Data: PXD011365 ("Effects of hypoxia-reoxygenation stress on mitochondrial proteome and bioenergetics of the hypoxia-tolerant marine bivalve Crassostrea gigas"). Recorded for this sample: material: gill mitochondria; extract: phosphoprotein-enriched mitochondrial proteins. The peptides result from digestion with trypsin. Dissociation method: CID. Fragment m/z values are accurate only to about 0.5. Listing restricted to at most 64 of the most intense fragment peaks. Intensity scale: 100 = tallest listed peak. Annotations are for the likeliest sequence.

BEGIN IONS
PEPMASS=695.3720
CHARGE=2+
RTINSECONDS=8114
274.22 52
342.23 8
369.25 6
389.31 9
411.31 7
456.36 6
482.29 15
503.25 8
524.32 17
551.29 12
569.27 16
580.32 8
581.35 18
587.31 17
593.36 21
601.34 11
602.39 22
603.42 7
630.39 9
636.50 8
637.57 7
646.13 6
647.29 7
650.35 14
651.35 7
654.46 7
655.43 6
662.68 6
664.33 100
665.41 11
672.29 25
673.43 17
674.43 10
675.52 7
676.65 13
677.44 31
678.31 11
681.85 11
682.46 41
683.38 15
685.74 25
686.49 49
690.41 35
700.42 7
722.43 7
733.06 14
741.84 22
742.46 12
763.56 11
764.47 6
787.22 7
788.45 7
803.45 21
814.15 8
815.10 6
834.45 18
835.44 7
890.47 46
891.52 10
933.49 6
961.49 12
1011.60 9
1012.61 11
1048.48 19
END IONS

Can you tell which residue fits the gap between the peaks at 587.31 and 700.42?
The spacing comes out at 113.11. That corresponds to leucine or isoleucine (L/I), residue mass 113.08.

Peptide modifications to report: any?
No modifications to list.

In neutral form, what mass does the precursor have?
1388.729 Da, where the mass equals 2 times (m/z − 1.00728).

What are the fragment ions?
274.22 y2+ | 389.31 y3+ | 593.36 y5+ | 690.41 y6+ | 803.45 y7+ | 890.47 y8+ | 961.49 y9+ | 1048.48 y10+ | 581.35 y11++ | 342.23 b3+ | 587.31 b6+ | 700.42 b7+ | 411.31 b4-H2O+ | 482.29 b5-H2O+ | 569.27 b6-H2O+ | 682.46 b7-H2O+ | 686.49 prec-H2O++ | 683.38 b7-H2O+ isotope | 891.52 y8+ isotope

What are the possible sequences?
#1 DILSASIPGFDVR [secure, 99%]

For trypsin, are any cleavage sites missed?
It has none.